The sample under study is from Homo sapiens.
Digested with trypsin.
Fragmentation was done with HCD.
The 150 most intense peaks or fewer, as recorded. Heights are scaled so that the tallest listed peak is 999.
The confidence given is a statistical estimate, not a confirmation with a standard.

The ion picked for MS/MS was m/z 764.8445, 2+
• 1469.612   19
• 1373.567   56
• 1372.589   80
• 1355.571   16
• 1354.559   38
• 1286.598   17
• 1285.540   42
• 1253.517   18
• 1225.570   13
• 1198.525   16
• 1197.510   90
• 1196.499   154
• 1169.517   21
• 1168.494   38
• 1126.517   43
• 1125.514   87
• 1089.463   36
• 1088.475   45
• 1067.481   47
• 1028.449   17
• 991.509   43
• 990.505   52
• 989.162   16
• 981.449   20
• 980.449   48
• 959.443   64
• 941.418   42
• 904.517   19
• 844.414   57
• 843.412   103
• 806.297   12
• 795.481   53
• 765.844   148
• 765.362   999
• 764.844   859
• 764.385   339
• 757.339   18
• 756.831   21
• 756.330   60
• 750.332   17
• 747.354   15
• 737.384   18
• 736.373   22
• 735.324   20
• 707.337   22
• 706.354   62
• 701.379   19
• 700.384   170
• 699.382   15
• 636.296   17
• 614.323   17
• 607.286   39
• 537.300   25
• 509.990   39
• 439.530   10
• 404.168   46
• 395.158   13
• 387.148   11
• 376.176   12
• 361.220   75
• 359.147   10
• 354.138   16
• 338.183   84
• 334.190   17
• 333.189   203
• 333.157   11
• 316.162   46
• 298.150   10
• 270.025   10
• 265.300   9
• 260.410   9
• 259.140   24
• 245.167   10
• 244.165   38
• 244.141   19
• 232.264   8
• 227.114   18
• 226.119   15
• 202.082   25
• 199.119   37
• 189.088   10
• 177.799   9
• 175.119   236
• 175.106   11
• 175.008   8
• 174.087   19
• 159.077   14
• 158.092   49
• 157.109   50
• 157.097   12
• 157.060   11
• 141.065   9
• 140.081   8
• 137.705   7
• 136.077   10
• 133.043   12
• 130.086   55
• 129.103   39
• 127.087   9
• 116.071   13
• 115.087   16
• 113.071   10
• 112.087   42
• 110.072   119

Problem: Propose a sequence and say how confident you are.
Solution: RSC(cam)PSFSASSEGTR (prob. 99%)

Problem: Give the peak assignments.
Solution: 112.087 (imm(R-NH3)), 133.043 (imm(C(cam))), 157.109 (y(1)-H2O), 158.092 (y(1)-NH3), 175.119 (y(1)), 227.114 (b(2)-NH3), 244.141 (b(2)), 259.140 (y(2)-NH3), 316.162 (y(3)-NH3), 333.189 (y(3)), 334.190 (y(3) M+1), 376.176 (a(3)), 387.148 (b(3)-NH3), 404.168 (b(3)), 636.296 (y(6)), 707.337 (y(7)), 735.324 (b(6)), 756.330 (p-NH3 2+), 756.831 (p-NH3 2+ M+1), 757.339 (p-NH3 2+ M+2), 764.844 (p 2+), 941.418 (y(9)), 1028.449 (y(10)), 1125.514 (y(11)), 1126.517 (y(11) M+1), 1196.499 (b(11)), 1197.510 (b(11) M+1), 1253.517 (b(12)), 1285.540 (y(12)), 1354.559 (b(13)), 1355.571 (b(13) M+1), 1372.589 (y(13))

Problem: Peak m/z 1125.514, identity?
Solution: mz=1125.514; ion=y(11); description=the last 11 residues (PSFSASSEGTR), charge 1+

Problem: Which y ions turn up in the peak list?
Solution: y1, y3, y6, y7, y9, y10, y11, y12 and y13.

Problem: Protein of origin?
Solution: Deoxycytidine kinase (DCK, P27707), residues 7 to 20.

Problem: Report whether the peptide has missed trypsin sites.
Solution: Cleavage did not occur after R1; the total is 1.